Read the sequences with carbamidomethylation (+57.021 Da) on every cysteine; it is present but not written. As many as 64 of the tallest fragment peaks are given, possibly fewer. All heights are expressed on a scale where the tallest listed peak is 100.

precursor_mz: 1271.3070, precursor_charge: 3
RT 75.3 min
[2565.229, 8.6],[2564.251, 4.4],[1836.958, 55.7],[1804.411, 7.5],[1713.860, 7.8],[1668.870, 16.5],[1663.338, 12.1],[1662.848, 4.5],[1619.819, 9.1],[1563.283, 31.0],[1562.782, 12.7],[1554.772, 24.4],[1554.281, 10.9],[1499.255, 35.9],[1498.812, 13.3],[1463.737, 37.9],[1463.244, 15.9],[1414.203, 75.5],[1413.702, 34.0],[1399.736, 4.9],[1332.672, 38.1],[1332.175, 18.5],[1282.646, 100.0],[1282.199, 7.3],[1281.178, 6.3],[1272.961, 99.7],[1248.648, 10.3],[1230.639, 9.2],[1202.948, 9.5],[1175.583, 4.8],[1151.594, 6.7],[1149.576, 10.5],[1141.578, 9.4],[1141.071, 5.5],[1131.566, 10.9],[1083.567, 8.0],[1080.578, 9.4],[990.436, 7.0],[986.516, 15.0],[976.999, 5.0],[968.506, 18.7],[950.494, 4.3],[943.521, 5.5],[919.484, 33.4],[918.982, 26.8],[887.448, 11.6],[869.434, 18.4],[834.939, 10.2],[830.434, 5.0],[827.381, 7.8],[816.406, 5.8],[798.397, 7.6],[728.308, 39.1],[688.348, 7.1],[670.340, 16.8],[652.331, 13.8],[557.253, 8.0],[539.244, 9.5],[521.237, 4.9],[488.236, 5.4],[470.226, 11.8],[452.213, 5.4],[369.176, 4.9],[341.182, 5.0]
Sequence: EGSITSIQAVYVPADDLTDPAPATTFAHLD[Dehydrated]GTTVLSR
Probability: 15%
Alternative assignments: EGSITSIQAVYVPADDLTDPAPATTFAHLDGTTVLS[Dehydrated]R (5%); EGSITSIQAVYVPADDLTDPAPATTFAHLDGT[Dehydrated]TVLSR (5%); EGSITSIQAVYVPADDLTDPAPATTFAHLDGTT[Dehydrated]VLSR (5%)
Peaks accounted for (best match): y(8) (830.434) | y(9) (943.521) | y(10) (1080.578) | y(13) (1399.736) | y(16) (1668.870) | y(16)++ (834.939) | y(18) (1836.958) | y(18)++ (918.982) | y(21)++ (1083.567) | y(22)++ (1141.071) | y(25) (2564.251) | y(25)++ (1282.646) | y(26)++ (1332.175) | y(27)++ (1413.702) | y(28)++ (1463.244) | y(30)++ (1562.782) | y(32)++ (1662.848) | b(5) (488.236) | b(7) (688.348) | b(8) (816.406) | b(9) (887.448) | b(10) (986.516) | b(11) (1149.576) | b(12) (1248.648) | y(15)-NH3 (1554.772) | y(30)-NH3++ (1554.281) | y(35)-H2O++ (1804.411) | b(4)-H2O (369.176) | b(5)-H2O (470.226) | b(6)-H2O (557.253) | b(7)-H2O (670.340) | b(8)-H2O (798.397) | b(9)-H2O (869.434) | b(10)-H2O (968.506) | b(11)-H2O (1131.566) | b(12)-H2O (1230.639) | int. APAT (341.182) | y(18)++ isotope (919.484) | y(22)++ isotope (1141.578) | y(26)++ isotope (1332.672) | y(27)++ isotope (1414.203) | y(28)++ isotope (1463.737) | y(30)++ isotope (1563.283) | y(32)++ isotope (1663.338)

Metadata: The sample originates from Synechocystis sp. PCC 6803 substr. GT-S. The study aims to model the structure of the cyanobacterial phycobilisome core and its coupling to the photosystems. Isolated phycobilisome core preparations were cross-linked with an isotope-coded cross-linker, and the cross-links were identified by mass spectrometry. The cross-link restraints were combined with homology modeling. The sample: treatment: BS3 chemical cross-linking. Digestion protease: trypsin. Instrument for these spectra: Q Exactive HF.